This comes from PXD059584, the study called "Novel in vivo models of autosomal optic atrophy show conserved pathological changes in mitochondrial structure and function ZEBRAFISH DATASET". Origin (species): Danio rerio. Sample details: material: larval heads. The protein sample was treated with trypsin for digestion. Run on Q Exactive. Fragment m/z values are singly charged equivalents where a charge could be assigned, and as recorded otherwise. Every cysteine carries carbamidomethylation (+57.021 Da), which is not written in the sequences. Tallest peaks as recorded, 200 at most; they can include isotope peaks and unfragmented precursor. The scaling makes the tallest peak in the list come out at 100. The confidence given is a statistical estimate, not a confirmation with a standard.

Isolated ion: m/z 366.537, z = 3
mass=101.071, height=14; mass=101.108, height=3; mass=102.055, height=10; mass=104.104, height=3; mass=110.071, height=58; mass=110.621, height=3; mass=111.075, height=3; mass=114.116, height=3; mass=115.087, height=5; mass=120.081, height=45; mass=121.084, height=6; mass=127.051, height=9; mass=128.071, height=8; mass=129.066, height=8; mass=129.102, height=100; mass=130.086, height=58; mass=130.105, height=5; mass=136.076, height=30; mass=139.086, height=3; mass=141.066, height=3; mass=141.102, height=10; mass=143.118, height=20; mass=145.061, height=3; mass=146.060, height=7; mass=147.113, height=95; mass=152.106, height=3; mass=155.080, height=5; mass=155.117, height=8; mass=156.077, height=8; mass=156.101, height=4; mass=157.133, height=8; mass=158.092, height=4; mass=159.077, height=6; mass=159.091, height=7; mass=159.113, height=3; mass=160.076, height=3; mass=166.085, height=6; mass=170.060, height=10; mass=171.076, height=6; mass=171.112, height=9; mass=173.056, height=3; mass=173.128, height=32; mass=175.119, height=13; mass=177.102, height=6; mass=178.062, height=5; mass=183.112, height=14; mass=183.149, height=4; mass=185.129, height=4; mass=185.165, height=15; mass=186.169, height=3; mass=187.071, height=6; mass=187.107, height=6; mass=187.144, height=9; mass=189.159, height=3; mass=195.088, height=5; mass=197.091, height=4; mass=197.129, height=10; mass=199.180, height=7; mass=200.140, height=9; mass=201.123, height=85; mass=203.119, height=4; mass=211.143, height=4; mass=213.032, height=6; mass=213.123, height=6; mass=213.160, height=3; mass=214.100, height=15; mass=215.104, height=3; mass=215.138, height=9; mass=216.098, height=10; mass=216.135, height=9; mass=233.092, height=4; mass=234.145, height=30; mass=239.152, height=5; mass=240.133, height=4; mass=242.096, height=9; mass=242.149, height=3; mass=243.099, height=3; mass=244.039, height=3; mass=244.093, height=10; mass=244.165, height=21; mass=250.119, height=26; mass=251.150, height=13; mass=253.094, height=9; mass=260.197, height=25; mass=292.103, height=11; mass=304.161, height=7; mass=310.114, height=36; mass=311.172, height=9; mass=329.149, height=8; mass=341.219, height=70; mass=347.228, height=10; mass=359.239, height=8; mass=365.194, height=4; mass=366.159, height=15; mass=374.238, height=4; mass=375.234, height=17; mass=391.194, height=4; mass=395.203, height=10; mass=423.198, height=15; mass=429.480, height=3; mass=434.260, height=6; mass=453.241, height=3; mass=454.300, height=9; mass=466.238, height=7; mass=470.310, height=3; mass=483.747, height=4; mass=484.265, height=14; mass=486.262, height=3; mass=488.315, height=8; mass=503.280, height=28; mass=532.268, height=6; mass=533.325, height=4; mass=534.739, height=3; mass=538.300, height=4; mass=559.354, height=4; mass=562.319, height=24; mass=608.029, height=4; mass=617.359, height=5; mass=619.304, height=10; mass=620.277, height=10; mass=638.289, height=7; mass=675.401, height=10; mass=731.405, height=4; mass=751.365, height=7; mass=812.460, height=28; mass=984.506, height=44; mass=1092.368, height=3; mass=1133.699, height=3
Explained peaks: 147.113 (y1) | 234.145 (y2) | 347.228 (y3) | 562.319 (y5) | 675.401 (y6) | 812.460 (y7) | 984.506 (y9) | 171.112 (b2) | 423.198 (b4) | 751.365 (b7) | 129.102 (y1-H2O) | 130.086 (y1-NH3) | 216.135 (y2-H2O) | 143.118 (a2) | 395.203 (a4) | 310.114 (int(GDH)) | 466.238 (int(HITN)) | 101.108 (imm K) | 110.071 (imm H) | 111.075 (imm H 13C) | 130.105 (y1-H2O 13C)
Ranking:
- LGDHITNLSK (near certain, 99%)
Monoisotopic mass: 1096.5877 Da; Neutral mass: 1096.589 Da; Residues whose order the peaks leave open: T6-N7